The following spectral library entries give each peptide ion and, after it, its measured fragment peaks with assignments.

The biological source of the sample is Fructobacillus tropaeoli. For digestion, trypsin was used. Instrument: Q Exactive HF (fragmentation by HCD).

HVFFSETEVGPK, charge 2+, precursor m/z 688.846
56.050,27
70.066,387 imm(P)
72.081,281 imm(V)
74.061,68 imm(T)
84.045,46 imm(E-18)
84.081,88 imm(K-17)
86.097,347
88.040,30
101.071,47
102.055,36 imm(E)
110.072,702 imm(H)
110.080,27
120.081,95 imm(F)
129.102,239 y1-18
130.086,156 y1-17
136.075,55
138.066,89
147.113,122 y1
155.081,34 GP internal
157.097,71 VG internal
164.119,82
173.128,65
175.106,111
185.092,77
185.165,59
186.087,36
187.145,27
190.082,37
192.113,38
199.108,31
200.139,63
201.123,40
203.102,77
209.140,999 a2
213.159,46
213.517,40
213.541,122
218.150,213
219.150,29
226.154,38 y2-18
227.103,122
230.077,34
237.134,662 b2
242.150,27
244.166,95 y2
266.148,40
276.170,30
284.160,53 y3-17
298.139,81
301.114,36
301.186,210 y3
303.720,42
303.759,30
317.218,30
342.129,34
345.105,32
366.192,164 b3-18
384.203,52 b3
400.254,148 y4
444.245,313
457.220,38
458.223,46
471.173,32
630.345,32 y6
Reliability: 99%